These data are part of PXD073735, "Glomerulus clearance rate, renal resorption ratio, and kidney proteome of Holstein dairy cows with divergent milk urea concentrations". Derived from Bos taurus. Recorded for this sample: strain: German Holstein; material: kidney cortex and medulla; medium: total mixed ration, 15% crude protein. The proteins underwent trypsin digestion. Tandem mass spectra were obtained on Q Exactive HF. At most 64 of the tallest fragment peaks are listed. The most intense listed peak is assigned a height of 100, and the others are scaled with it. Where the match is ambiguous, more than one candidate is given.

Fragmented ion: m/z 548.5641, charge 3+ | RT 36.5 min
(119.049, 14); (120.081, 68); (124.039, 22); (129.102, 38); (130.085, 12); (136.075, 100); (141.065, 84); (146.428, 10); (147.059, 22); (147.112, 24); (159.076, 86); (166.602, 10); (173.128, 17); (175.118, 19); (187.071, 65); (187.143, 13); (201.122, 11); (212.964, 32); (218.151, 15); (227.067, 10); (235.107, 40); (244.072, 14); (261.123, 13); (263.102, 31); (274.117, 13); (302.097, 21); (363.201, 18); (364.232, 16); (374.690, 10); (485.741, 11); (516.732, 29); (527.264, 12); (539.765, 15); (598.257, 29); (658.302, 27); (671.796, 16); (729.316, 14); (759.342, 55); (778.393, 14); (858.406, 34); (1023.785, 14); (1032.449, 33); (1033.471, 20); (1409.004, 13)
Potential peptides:
- GEDFYC[+71.0371]VTC[+71.0371]HEAK, 0.99
Chemical formula: C70H102N18O24S2 | Mass error: -3.1 ppm | Matched intensity: 63% | Cleavages seen: 9 of 12 | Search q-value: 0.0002 | Protein match: Four and a half LIM domains 1 (FHL1, A0A3Q1LZP8) | Order taken from the database: G1-E2, C9-E11
Ion assignments:
  147.112 y1
  218.151 y2
  658.302 y5
  759.342 y6
  858.406 y7
  1032.449 y8
  516.732 y8^2+
  598.257 y9^2+
  671.796 y10^2+
  729.316 y11^2+
  187.071 b2
  302.097 b3
  129.102 y1-H2O
  130.085 y1-NH3
  201.122 y2-NH3
  159.076 a2
  235.107 int. DF-CO
  263.102 int. DF
  120.081 Imm-F
  136.075 Imm-Y